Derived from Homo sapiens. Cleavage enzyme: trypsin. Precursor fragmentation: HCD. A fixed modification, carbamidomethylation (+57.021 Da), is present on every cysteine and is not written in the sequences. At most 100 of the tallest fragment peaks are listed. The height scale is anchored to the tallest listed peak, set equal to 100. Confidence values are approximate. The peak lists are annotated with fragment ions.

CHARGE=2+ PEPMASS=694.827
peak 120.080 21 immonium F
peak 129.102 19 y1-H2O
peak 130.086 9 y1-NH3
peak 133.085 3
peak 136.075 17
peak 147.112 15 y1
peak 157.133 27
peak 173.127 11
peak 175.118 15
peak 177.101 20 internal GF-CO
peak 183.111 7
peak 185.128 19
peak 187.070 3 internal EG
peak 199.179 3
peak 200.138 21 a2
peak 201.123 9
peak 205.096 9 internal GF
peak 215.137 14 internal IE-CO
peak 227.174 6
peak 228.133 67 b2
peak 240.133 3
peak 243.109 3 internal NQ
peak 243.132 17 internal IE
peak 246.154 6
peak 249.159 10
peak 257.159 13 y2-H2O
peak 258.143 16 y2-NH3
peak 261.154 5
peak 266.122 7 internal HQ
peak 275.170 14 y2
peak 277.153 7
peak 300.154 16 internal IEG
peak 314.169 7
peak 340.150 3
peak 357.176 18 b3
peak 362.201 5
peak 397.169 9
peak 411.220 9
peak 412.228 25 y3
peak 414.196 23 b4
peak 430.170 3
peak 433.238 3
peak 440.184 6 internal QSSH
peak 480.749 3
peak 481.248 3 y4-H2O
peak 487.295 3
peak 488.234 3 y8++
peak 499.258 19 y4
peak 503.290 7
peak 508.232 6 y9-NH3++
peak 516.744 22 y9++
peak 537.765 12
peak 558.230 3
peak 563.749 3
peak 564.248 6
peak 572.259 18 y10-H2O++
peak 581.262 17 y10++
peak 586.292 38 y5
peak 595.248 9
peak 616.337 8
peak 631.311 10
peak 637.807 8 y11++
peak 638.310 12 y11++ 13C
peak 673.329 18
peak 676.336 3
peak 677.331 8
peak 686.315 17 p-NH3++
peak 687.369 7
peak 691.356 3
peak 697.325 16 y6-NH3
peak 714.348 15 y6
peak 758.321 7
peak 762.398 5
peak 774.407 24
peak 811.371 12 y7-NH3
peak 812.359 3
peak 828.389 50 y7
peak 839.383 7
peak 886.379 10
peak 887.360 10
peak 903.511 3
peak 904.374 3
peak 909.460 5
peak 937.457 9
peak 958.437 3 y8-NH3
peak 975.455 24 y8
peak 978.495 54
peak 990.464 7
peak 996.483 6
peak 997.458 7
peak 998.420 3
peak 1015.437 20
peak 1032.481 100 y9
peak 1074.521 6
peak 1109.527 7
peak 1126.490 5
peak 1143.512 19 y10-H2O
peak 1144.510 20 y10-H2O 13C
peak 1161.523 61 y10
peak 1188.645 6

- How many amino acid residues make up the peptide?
  Peptide length = 12 residues.

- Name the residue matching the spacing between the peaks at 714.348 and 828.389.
  Gap: 114.041 | Match: asparagine (N) | Residue mass: 114.043

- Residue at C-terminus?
  K (lysine).

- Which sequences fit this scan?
  [+43.0058]-AIEGFNQSSHQK, 99%

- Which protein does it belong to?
  UDP-N-acetylhexosamine pyrophosphorylase (UAP1, Q16222), residues 52 to 63.